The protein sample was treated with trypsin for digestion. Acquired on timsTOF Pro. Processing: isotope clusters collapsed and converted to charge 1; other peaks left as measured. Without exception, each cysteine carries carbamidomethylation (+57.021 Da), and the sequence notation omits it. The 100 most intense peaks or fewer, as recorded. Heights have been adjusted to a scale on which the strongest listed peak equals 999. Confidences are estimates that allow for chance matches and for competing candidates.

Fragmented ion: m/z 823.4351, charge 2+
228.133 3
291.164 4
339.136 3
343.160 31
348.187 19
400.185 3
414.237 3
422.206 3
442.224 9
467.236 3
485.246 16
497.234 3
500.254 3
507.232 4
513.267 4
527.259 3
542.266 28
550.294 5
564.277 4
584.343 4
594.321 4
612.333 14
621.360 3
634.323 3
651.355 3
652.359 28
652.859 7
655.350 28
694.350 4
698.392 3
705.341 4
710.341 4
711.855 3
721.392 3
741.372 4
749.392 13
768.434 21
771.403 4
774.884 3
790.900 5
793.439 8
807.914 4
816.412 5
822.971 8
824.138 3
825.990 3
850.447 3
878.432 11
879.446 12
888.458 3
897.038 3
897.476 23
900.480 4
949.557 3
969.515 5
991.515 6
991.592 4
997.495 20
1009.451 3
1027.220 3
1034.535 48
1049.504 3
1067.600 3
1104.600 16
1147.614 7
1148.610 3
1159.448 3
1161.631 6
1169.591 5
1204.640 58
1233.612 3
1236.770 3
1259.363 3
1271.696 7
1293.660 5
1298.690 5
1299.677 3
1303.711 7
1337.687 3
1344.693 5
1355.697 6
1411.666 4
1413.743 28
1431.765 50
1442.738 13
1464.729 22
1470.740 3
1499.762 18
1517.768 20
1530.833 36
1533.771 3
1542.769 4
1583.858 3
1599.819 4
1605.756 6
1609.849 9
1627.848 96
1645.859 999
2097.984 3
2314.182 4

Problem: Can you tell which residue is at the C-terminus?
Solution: Lysine [K].

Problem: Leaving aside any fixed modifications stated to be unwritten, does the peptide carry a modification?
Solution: No modification to report.

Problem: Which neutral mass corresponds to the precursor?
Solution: Evaluating 2 × (m/z − 1.00728) gives 1644.856 Da.

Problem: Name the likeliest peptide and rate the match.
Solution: DVQVGLHELLGHGSGK
How sure: 99%

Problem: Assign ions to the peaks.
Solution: 1645.86 -> p, 1204.64 -> y12, 1431.77 -> y14, 1034.54 -> y10, 1530.83 -> y15, 343.16 -> b3, 542.27 -> y6, 652.36 -> y13++, 655.35 -> y7, 1413.74 -> y14-H2O, 897.48 -> y9, 768.43 -> y8, 348.19 -> y4, 1499.76 -> b15, 1104.60 -> b10, 485.25 -> y5, 612.33 -> b6, 1442.74 -> b14, 749.39 -> b7, 878.43 -> b8, 442.22 -> b4, 1303.71 -> y13, 652.86 -> y13++ 13C, 1147.61 -> y11, 991.52 -> b9, 1355.70 -> b13, 1161.63 -> b11, 1298.69 -> b12, 741.37 -> b15-H2O++, 594.32 -> b6-H2O, 291.16 -> y3, 467.24 -> y5-H2O, 1337.69 -> b13-H2O, 721.39 -> a7, 1148.61 -> y11 13C

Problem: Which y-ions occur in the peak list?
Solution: y3, y4, y5, y6, y7, y8, y9, y10, y11, y12, y13, y14 and y15.

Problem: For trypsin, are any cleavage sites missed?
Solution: None.

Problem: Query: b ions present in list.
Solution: b3, b4, b6, b7, b8, b9, b10, b11, b12, b13, b14 and b15.